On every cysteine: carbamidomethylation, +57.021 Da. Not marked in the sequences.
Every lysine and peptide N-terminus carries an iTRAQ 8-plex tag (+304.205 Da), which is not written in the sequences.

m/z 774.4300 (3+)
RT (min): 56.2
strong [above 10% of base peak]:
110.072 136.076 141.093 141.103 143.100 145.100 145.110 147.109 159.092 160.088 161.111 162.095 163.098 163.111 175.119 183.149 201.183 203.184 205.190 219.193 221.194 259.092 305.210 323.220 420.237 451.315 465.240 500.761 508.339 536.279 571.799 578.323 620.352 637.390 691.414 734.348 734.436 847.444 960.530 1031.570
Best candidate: DAGEGLLAVQITDPEGK, secure, 99%
Modifications: only the fixed ones; Share of listed intensity explained: 25%; Source protein: Filamin-A (FLNA, P21333); Species: Homo sapiens
Fragment assignments: {"451.315": "y1", "420.237": "b1", "847.444": "b6", "305.210": "whole tag", "734.436": "y4", "1031.570": "b8", "508.339": "y2", "960.530": "b7", "734.348": "b5", "620.352": "y3-NH3", "637.390": "y3"}

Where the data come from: The sample under study is from Homo sapiens. Tissue ground in liquid nitrogen, extracted in SDS/DTT/Tris buffer at 95 °C with sonication, tryptic digestion, iTRAQ labelling, LC-MS/MS on a Q Exactive. The sample: material: uterosacral ligament connective tissue. Protease for the digest: trypsin. Recorded on Q Exactive.